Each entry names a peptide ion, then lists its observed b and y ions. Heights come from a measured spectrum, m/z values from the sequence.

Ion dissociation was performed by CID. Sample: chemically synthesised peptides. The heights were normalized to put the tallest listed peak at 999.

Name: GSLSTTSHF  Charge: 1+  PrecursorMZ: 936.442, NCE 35
* [303.145, 148] (y2)
* [345.177, 10] (b4)
* [390.177, 154] (y3)
* [491.225, 144] (y4)
* [547.272, 10] (b6)
* [592.273, 123] (y5)
* [679.305, 198] (y6)
* [771.363, 999] (b8)
* [792.389, 134] (y7)
* [879.421, 8] (y8)

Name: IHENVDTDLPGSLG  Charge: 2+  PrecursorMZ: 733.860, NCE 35
* [251.150, 3] (b2)
* [276.155, 6] (y3)
* [333.177, 5] (y4)
* [380.193, 4] (b3)
* [405.193, 5] (b7^2+)
* [430.230, 632] (y5)
* [494.236, 9] (b4)
* [519.249, 7] (b9^2+)
* [543.314, 78] (y6)
* [567.775, 18] (b10^2+)
* [593.304, 56] (b5)
* [596.286, 13] (b11^2+)
* [639.802, 276] (b12^2+)
* [658.341, 70] (y7)
* [677.318, 12] (y13^2+)
* [696.344, 366] (b13^2+)
* [708.331, 49] (b6)
* [759.388, 17] (y8)
* [809.379, 26] (b7)
* [874.415, 30] (y9)
* [924.406, 92] (b8)
* [973.484, 7] (y10)
* [1037.490, 999] (b9)
* [1087.527, 2] (y11)
* [1134.543, 11] (b10)
* [1191.564, 17] (b11)
* [1216.569, 3] (y12)
* [1278.596, 55] (b12)

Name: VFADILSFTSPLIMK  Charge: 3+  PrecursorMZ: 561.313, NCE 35
* [247.144, 319] (b2)
* [252.664, 4] (y4^2+)
* [278.153, 29] (y2)
* [301.191, 9] (y5^2+)
* [318.181, 51] (b3)
* [344.707, 17] (y6^2+)
* [391.237, 22] (y3)
* [395.231, 74] (y7^2+)
* [433.208, 39] (b4)
* [468.765, 30] (y8^2+)
* [504.321, 39] (y4)
* [512.281, 56] (y9^2+)
* [546.292, 223] (b5)
* [601.374, 64] (y5)
* [625.365, 27] (y11^2+)
* [659.376, 107] (b6)
* [682.878, 67] (y12^2+)
* [688.406, 84] (y6)
* [718.397, 999] (y13^2+)
* [746.408, 47] (b7)
* [789.454, 137] (y7)
* [791.931, 181] (y14^2+)
* [893.477, 23] (b8)
* [936.522, 30] (y8)
* [994.524, 2] (b9)
* [1023.554, 32] (y9)
* [1136.638, 7] (y10)
* [1291.693, 4] (b12)
* [1404.777, 1] (b13)

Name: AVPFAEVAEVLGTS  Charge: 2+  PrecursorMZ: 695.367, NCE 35
* [207.098, 12] (y2)
* [264.119, 93] (y3)
* [268.166, 5] (b3)
* [377.203, 225] (y4)
* [415.234, 70] (b4)
* [476.271, 262] (y5)
* [486.271, 147] (b5)
* [605.314, 438] (y6)
* [615.314, 842] (b6)
* [676.351, 859] (y7)
* [714.382, 999] (b7)
* [775.420, 747] (y8)
* [785.419, 508] (b8)
* [904.462, 166] (y9)
* [914.462, 477] (b9)
* [975.499, 139] (y10)
* [1013.530, 713] (b10)
* [1122.568, 6] (y11)
* [1126.614, 606] (b11)
* [1183.636, 163] (b12)
* [1219.620, 105] (y12)
* [1284.683, 38] (b13)

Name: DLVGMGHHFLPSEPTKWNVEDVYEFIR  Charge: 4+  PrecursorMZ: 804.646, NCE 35
* [229.118, 14] (b2)
* [283.134, 5] (b8^3+)
* [288.203, 11] (y2)
* [328.187, 23] (b3)
* [332.157, 3] (b9^3+)
* [364.192, 16] (y5^2+)
* [385.208, 13] (b4)
* [402.203, 1] (b11^3+)
* [413.727, 6] (y6^2+)
* [424.198, 11] (b8^2+)
* [431.213, 2] (b12^3+)
* [435.271, 52] (y3)
* [471.240, 4] (y7^2+)
* [474.227, 4] (b13^3+)
* [497.732, 126] (b9^2+)
* [506.578, 15] (b14^3+)
* [516.249, 11] (b5)
* [533.272, 2] (y12^3+)
* [540.261, 126] (b15^3+)
* [554.274, 355] (b10^2+)
* [564.314, 84] (y4)
* [573.270, 3] (b6)
* [599.305, 16] (y14^3+)
* [602.800, 26] (b11^2+)
* [642.317, 47] (y10^2+)
* [642.320, 47] (y15^3+)
* [644.986, 9] (b17^3+)
* [646.316, 13] (b12^2+)
* [671.330, 12] (y16^3+)
* [683.000, 12] (b18^3+)
* [710.838, 272] (b13^2+)
* [716.023, 37] (b19^3+)
* [727.377, 255] (y5)
* [735.357, 21] (y11^2+)
* [741.376, 77] (y18^3+)
* [759.037, 81] (b20^3+)
* [759.364, 81] (b14^2+)
* [790.399, 15] (y19^3+)
* [797.379, 7] (b21^3+)
* [799.404, 1] (y12^2+)
* [809.888, 16] (b15^2+)
* [826.446, 77] (y6)
* [830.402, 82] (b22^3+)
* [847.388, 52] (b8)
* [873.935, 32] (b16^2+)
* [881.771, 45] (y21^3+)
* [884.757, 24] (b23^3+)
* [898.454, 382] (y14^2+)
* [900.778, 137] (y22^3+)
* [927.771, 30] (b24^3+)
* [941.473, 143] (y7)
* [944.458, 107] (y23^3+)
* [962.976, 27] (y15^2+)
* [966.975, 19] (b17^2+)
* [976.794, 10] (b25^3+)
* [994.456, 61] (b9)
* [996.488, 336] (y25^3+)
* [1006.492, 108] (y16^2+)
* [1014.488, 18] (b26^3+)
* [1023.996, 19] (b18^2+)
* [1055.018, 999] (y17^2+)
* [1070.515, 133] (y8)
* [1073.531, 58] (b19^2+)
* [1107.540, 356] (b10)
* [1111.560, 48] (y18^2+)
* [1138.052, 33] (b20^2+)
* [1169.584, 33] (y9)
* [1185.094, 24] (y19^2+)
* [1195.565, 67] (b21^2+)
* [1204.593, 4] (b11)
* [1245.099, 54] (b22^2+)
* [1253.624, 13] (y20^2+)
* [1283.627, 39] (y10)
* [1291.625, 4] (b12)
* [1322.153, 1] (y21^2+)
* [1326.631, 4] (b23^2+)
* [1350.664, 1] (y22^2+)
* [1391.152, 3] (b24^2+)
* [1420.668, 13] (b13)
* [1444.695, 1] (y24^2+)
* [1469.706, 16] (y11)
* [1517.721, 1] (b14)
* [1597.801, 1] (y12)
* [1618.768, 1] (b15)
* [1795.901, 2] (y14)

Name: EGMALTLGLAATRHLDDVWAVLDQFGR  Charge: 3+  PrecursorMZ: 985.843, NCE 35
* [318.112, 18] (b3)
* [368.193, 15] (y6^2+)
* [379.209, 28] (y3)
* [389.149, 12] (b4)
* [453.246, 54] (y8^2+)
* [502.233, 44] (b5)
* [507.267, 194] (y4)
* [546.285, 53] (y9^2+)
* [603.281, 127] (b6)
* [622.294, 214] (y5)
* [643.350, 48] (b13^2+)
* [653.333, 60] (y11^2+)
* [716.365, 113] (b7)
* [735.378, 306] (y6)
* [767.388, 74] (y13^2+)
* [768.422, 177] (b15^2+)
* [773.386, 82] (b8)
* [825.935, 337] (b16^2+)
* [834.447, 261] (y7)
* [835.918, 130] (y14^2+)
* [883.449, 540] (b17^2+)
* [886.470, 174] (b9)
* [905.484, 308] (y8)
* [932.983, 735] (b18^2+)
* [957.507, 422] (b10)
* [964.492, 393] (y16^2+)
* [1000.011, 311] (y17^2+)
* [1026.023, 197] (b19^2+)
* [1028.544, 114] (b11)
* [1035.529, 147] (y18^2+)
* [1061.541, 343] (b20^2+)
* [1091.563, 601] (y9)
* [1111.075, 264] (b21^2+)
* [1120.582, 999] (y20^2+)
* [1129.592, 98] (b12)
* [1167.617, 216] (b22^2+)
* [1177.124, 687] (y21^2+)
* [1190.632, 216] (y10)
* [1225.131, 344] (b23^2+)
* [1227.648, 779] (y22^2+)
* [1284.190, 178] (y23^2+)
* [1285.693, 124] (b13)
* [1305.659, 194] (y11)
* [1319.709, 144] (y24^2+)
* [1362.694, 88] (b25^2+)
* [1391.205, 42] (b26^2+)
* [1413.740, 53] (y26^2+)
* [1420.686, 120] (y12)
* [1422.752, 60] (b14)
* [1535.836, 5] (b15)
* [1650.863, 11] (b16)
* [1670.828, 32] (y14)
* [1765.890, 3] (b17)

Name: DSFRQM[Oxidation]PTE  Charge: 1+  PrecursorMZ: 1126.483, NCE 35
* [346.161, 4] (y3)
* [350.135, 1] (b3)
* [493.196, 10] (y4)
* [506.236, 97] (b4)
* [621.255, 11] (y5)
* [634.294, 76] (b5)
* [777.356, 13] (y6)
* [781.330, 76] (b6)
* [878.383, 7] (b7)
* [924.424, 35] (y7)
* [979.430, 75] (b8)
* [1011.456, 999] (y8)

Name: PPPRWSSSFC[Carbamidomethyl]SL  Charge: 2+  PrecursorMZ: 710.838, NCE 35
* [219.134, 19] (y2)
* [292.166, 6] (b3)
* [361.193, 28] (b6^2+)
* [379.165, 72] (y3)
* [404.709, 7] (b7^2+)
* [448.225, 56] (b8^2+)
* [448.267, 56] (b4)
* [521.759, 34] (b9^2+)
* [526.233, 73] (y4)
* [565.258, 126] (y9^2+)
* [601.774, 331] (b10^2+)
* [613.785, 101] (y10^2+)
* [634.346, 52] (b5)
* [645.290, 259] (b11^2+)
* [662.311, 999] (y11^2+)
* [700.297, 24] (y6)
* [721.378, 29] (b6)
* [787.329, 23] (y7)
* [808.410, 41] (b7)
* [895.442, 48] (b8)
* [973.408, 35] (y8)
* [1042.510, 151] (b9)
* [1129.510, 26] (y9)
* [1202.541, 19] (b10)
* [1226.562, 302] (y10)
* [1289.573, 10] (b11)
* [1323.615, 84] (y11)

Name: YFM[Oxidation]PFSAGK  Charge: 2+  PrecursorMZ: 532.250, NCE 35
* [204.134, 10] (y2)
* [255.140, 2] (y5^2+)
* [275.171, 20] (y3)
* [311.139, 151] (b2)
* [362.203, 40] (y4)
* [377.184, 147] (y7^2+)
* [450.718, 89] (y8^2+)
* [458.174, 372] (b3)
* [509.272, 25] (y5)
* [555.227, 2] (b4)
* [606.325, 999] (y6)
* [702.296, 25] (b5)
* [753.360, 690] (y7)
* [789.328, 15] (b6)
* [860.365, 16] (b7)
* [900.428, 40] (y8)
* [917.386, 15] (b8)

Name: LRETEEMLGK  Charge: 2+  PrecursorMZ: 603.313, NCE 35
* [204.134, 287] (y2)
* [270.192, 45] (b2)
* [289.154, 4] (y5^2+)
* [317.218, 222] (y3)
* [353.676, 2] (y6^2+)
* [379.688, 8] (b6^2+)
* [399.235, 28] (b3)
* [404.199, 5] (y7^2+)
* [445.208, 30] (b7^2+)
* [448.259, 296] (y4)
* [500.283, 51] (b4)
* [501.750, 35] (b8^2+)
* [530.261, 12] (b9^2+)
* [546.771, 92] (y9^2+)
* [577.301, 216] (y5)
* [629.325, 226] (b5)
* [706.344, 35] (y6)
* [758.368, 561] (b6)
* [807.392, 58] (y7)
* [889.408, 659] (b7)
* [936.434, 154] (y8)
* [1002.492, 999] (b8)
* [1059.514, 502] (b9)
* [1092.535, 3] (y9)

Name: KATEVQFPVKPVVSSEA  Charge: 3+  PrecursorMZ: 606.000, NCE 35
* [200.139, 7] (b2)
* [219.098, 34] (y2)
* [265.153, 1] (b5^2+)
* [301.187, 3] (b3)
* [306.130, 41] (y3)
* [329.182, 20] (b6^2+)
* [393.162, 56] (y4)
* [402.716, 104] (b7^2+)
* [408.727, 3] (y8^2+)
* [430.230, 4] (b4)
* [451.243, 19] (b8^2+)
* [458.261, 3] (y9^2+)
* [492.230, 106] (y5)
* [500.777, 17] (b9^2+)
* [506.787, 75] (y10^2+)
* [529.298, 12] (b5)
* [564.824, 436] (b10^2+)
* [591.298, 18] (y6)
* [644.351, 23] (y12^2+)
* [657.357, 59] (b6)
* [662.885, 120] (b12^2+)
* [688.351, 29] (y7)
* [693.885, 84] (y13^2+)
* [712.419, 367] (b13^2+)
* [755.935, 999] (b14^2+)
* [758.406, 35] (y14^2+)
* [799.451, 750] (b15^2+)
* [804.425, 141] (b7)
* [816.446, 13] (y8)
* [844.449, 35] (y16^2+)
* [863.972, 425] (b16^2+)
* [915.515, 7] (y9)
* [1000.546, 30] (b9)
* [1012.567, 36] (y10)
* [1159.636, 3] (y11)

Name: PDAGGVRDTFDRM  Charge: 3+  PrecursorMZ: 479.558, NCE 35
* [150.058, 2] (y1)
* [211.097, 2] (y3^2+)
* [213.087, 77] (b2)
* [284.124, 26] (b3)
* [284.631, 26] (y4^2+)
* [306.159, 56] (y2)
* [327.172, 10] (b7^2+)
* [335.155, 1] (y5^2+)
* [341.146, 5] (b4)
* [384.685, 15] (b8^2+)
* [392.668, 2] (y6^2+)
* [398.167, 2] (b5)
* [421.186, 10] (y3)
* [435.209, 2] (b9^2+)
* [470.719, 17] (y7^2+)
* [497.235, 3] (b6)
* [508.743, 2] (b10^2+)
* [520.253, 14] (y8^2+)
* [548.764, 41] (y9^2+)
* [568.255, 17] (y4)
* [612.793, 999] (y11^2+)
* [644.307, 8] (b12^2+)
* [653.337, 21] (b7)
* [669.302, 25] (y5)
* [670.307, 579] (y12^2+)
* [768.363, 2] (b8)
* [784.329, 9] (y6)
* [869.411, 1] (b9)
* [940.431, 1] (y7)
* [1016.480, 1] (b10)

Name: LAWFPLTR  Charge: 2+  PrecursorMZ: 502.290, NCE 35
* [175.119, 13] (y1)
* [185.128, 189] (b2)
* [243.655, 8] (y4^2+)
* [276.167, 16] (y2)
* [317.190, 6] (y5^2+)
* [371.208, 353] (b3)
* [389.251, 20] (y3)
* [410.229, 864] (y6^2+)
* [445.748, 20] (y7^2+)
* [486.303, 999] (y4)
* [518.276, 246] (b4)
* [615.329, 17] (b5)
* [633.372, 606] (y5)
* [728.413, 9] (b6)
* [819.451, 778] (y6)
* [829.461, 23] (b7)
* [890.488, 57] (y7)

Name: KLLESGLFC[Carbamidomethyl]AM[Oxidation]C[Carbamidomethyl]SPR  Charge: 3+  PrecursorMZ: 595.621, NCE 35
* [175.119, 22] (y1)
* [178.139, 1] (b3^2+)
* [180.106, 2] (y3^2+)
* [242.186, 21] (b2)
* [260.121, 61] (y4^2+)
* [272.172, 415] (y2)
* [286.176, 4] (b5^2+)
* [314.687, 11] (b6^2+)
* [333.639, 177] (y5^2+)
* [355.270, 80] (b3)
* [359.204, 435] (y3)
* [369.157, 316] (y6^2+)
* [371.229, 26] (b7^2+)
* [444.763, 127] (b8^2+)
* [484.313, 197] (b4)
* [519.234, 878] (y4)
* [524.778, 391] (b9^2+)
* [560.297, 510] (b10^2+)
* [571.345, 104] (b5)
* [579.249, 99] (y9^2+)
* [607.759, 89] (y10^2+)
* [628.366, 124] (b6)
* [633.815, 352] (b11^2+)
* [651.275, 253] (y11^2+)
* [666.270, 781] (y5)
* [713.830, 483] (b12^2+)
* [715.797, 104] (y12^2+)
* [737.307, 999] (y6)
* [741.451, 862] (b7)
* [757.346, 552] (b13^2+)
* [772.339, 90] (y13^2+)
* [805.872, 55] (b14^2+)
* [828.881, 41] (y14^2+)
* [888.519, 573] (b8)
* [897.338, 569] (y7)
* [1044.406, 64] (y8)
* [1048.550, 157] (b9)
* [1119.587, 100] (b10)
* [1157.490, 2] (y9)
* [1266.622, 32] (b11)
* [1430.586, 1] (y12)